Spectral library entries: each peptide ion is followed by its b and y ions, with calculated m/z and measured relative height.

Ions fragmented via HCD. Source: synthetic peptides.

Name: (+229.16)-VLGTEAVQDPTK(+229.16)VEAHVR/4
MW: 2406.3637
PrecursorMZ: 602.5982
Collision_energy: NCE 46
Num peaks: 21
175.119 38 y1
206.127 2 y3++
274.187 8 y2
329.239 68 b1
411.246 7 y3
442.323 37 b2
482.283 34 y4
499.344 41 b3
534.330 8 y7++
584.854 10 y8++
600.392 48 b4
611.326 11 y5
633.380 87 y9++
690.893 6 y10++
710.394 10 y6
729.434 100 b5
754.923 5 y11++
800.472 49 b6
899.540 5 b7
1067.652 1 y7
1265.753 1 y9

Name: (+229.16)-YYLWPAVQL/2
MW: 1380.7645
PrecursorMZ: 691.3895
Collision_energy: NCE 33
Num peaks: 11
132.102 3 y1
260.160 18 y2
359.229 5 y3
393.234 7 b1
527.319 11 y5
556.297 16 b2
669.381 76 b3
855.460 100 b4
952.513 4 b5
1023.550 42 b6
1122.619 16 b7

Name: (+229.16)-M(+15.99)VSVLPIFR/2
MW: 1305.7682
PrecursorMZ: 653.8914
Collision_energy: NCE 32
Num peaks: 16
175.119 100 y1
322.187 8 y2
377.206 43 b1
435.271 2 y3
476.274 15 b2
532.324 29 y4
563.306 10 b3
645.408 34 y5
662.374 37 b4
744.477 22 y6
775.459 84 b5
831.509 52 y7
872.511 2 b6
930.577 66 y8
985.595 20 b7
1132.664 10 b8

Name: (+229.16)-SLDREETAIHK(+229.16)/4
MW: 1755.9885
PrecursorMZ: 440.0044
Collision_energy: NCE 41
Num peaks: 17
257.171 44 y2++
313.713 1 y3++
317.202 12 b1
351.211 7 b4++
376.276 100 y1
415.732 8 b5++
430.286 8 b2
480.253 39 b6++
513.335 44 y2
530.777 44 b7++
545.313 20 b3
566.296 28 b8++
622.838 3 b9++
626.419 3 y3
959.500 3 b6
1060.547 8 b7
1131.584 5 b8

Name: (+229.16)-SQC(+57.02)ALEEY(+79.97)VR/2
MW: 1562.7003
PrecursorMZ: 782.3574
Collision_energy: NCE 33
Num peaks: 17
175.119 100 y1
274.187 7 y2
317.202 41 b1
445.261 31 b2
517.217 36 y3
605.291 25 b3
646.260 46 y4
676.329 44 b4
775.302 15 y5
789.413 58 b5
888.386 20 y6
918.455 60 b6
959.423 22 y7
1047.498 37 b7
1119.454 17 y8
1290.527 24 b8
1389.596 25 b9

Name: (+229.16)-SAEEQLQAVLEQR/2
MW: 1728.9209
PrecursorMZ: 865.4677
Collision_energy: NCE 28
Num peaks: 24
175.119 35 y1
303.178 100 y2
317.202 29 b1
388.239 17 b2
432.220 14 y3
517.282 40 b3
545.304 19 y4
644.373 13 y5
646.325 31 b4
715.410 16 y6
774.383 35 b5
843.468 31 y7
887.467 27 b6
956.552 17 y8
1015.526 15 b7
1084.611 17 y9
1086.563 22 b8
1185.631 22 b9
1213.654 15 y10
1298.715 10 b10
1342.696 8 y11
1413.733 9 y12
1427.758 15 b11
1555.817 4 b12

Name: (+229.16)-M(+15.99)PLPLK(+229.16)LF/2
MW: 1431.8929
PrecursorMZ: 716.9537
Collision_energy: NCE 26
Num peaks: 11
377.206 72 b1
474.258 3 b2
528.855 4 y7++
577.872 16 b6++
587.342 20 b3
634.414 38 b7++
636.428 7 y3
797.479 4 b5
846.565 40 y5
959.649 4 y6
1056.702 100 y7

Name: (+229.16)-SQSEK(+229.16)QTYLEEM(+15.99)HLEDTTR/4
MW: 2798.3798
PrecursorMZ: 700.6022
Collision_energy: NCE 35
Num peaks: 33
175.119 20 y1
276.167 4 y2
317.202 3 b1
377.214 47 y3
436.217 40 y7++
445.261 6 b2
492.241 22 y4
509.735 8 y8++
509.800 18 b5++
532.293 4 b3
573.830 24 b6++
574.256 2 y9++
621.284 86 y5
624.353 46 b7++
638.777 2 y10++
661.335 8 b4
689.347 7 b13+++
705.885 65 b8++
727.042 4 b14+++
734.368 95 y6
762.427 50 b9++
770.056 3 b15+++
808.398 7 b16+++
826.948 79 b10++
871.427 44 y7
875.763 2 b18+++
891.470 100 b11++
964.987 27 b12++
1018.462 4 y8
1146.652 1 b6
1147.505 3 y9
1276.547 3 y10
1389.631 1 y11